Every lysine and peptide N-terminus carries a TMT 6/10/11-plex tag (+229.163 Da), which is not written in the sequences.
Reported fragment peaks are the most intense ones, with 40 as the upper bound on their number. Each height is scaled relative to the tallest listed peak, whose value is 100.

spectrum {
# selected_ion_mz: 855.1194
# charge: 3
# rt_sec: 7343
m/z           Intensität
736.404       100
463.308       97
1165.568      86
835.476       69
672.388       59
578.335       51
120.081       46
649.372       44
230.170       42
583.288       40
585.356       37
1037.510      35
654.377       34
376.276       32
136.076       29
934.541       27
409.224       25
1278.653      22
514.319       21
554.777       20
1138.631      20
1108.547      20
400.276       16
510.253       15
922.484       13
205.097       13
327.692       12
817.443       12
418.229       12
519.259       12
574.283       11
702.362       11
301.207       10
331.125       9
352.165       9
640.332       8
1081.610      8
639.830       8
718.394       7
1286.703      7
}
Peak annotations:
ion	m/z
y1 +K	376.28
y2 +S	463.31
y3 +D	578.34
y4 +A	649.37
y5 +S	736.40
y6 +V	835.48
y7 +V	934.54
y8 +F	1081.61
y9 +G	1138.63
b1 +A	301.21
b2 +V	400.28
b3 +N	514.32
b4 +A	585.36
b5 +S	672.39
b7 +YS	922.48
b8 +D	1037.51
b9 +A	1108.55
b10 +G	1165.57
b11 +L	1278.65
y5-H2O	718.39
b5-H2O	654.38
b6-H2O	817.44
int FG	205.10
int SDAG	331.13
int FGF	352.17
imm(F)	120.08
imm(Y)	136.08
intact tag	230.17
Peptide candidates: {"AVNASYSDAGLFGFVVSADSK": "99%"}
Modifications: only the fixed ones; Chemical formula: C110[13C]8H181N25[15N]2O36; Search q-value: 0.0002; Order taken from the database: Y6-S7

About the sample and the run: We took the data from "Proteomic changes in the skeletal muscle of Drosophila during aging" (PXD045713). The sample material stems from Drosophila melanogaster. Recorded for this sample: run type: fraction series; strain: w1118; material: thorax (skeletal muscle), male; mixed conditions: age 1 week and 8 weeks; fraction: 13. Digestion: trypsin. Mass spectrometer: Orbitrap Fusion. Fragmentation method: HCD.